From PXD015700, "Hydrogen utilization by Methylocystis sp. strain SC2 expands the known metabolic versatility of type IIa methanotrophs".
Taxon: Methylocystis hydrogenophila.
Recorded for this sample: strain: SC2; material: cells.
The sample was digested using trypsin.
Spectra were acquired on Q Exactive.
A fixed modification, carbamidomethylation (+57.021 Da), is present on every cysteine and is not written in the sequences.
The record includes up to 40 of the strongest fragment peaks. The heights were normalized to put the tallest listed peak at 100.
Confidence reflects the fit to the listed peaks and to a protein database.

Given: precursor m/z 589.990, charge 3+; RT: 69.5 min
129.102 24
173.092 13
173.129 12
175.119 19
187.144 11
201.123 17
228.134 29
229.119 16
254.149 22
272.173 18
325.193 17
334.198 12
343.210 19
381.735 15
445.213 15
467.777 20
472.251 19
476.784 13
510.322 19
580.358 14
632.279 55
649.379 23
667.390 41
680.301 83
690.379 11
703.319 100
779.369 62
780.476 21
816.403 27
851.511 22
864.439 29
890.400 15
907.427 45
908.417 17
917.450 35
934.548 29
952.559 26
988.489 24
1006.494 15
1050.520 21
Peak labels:
y1 +R 175.12
y2 +P 272.17
y3 +A 343.21
y4 +E 472.25
y5 +C 632.28
y6 +A 703.32
y7 +L 816.40
y8 +T 917.45
y9 +A 988.49
b5 580.36
b6 +S 667.39
b6^2 334.20
b7 +L 780.48
b8 +A 851.51
b9 +T 952.56
b9^2 476.78
b6-18 649.38
b6-18^2 325.19
b7-18^2 381.74
b9-18 934.55
b9-18^2 467.78
int SL-28 173.13
int SL 201.12
int VQ 228.13
Call: RPVVQSLATLACEAPR (secure)
Mods: only the fixed ones
Chemical formula: C75H130N24O23S
Calculated mass: 1766.9461 Da
Matched intensity: 60%
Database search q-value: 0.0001
Order taken from the database: R1-Q5
Apparently also in the isolation window: ATVQVGMMWR [z=2] - b2 173.09, y5 680.30, y6 779.37, y7 907.43, y8 1006.49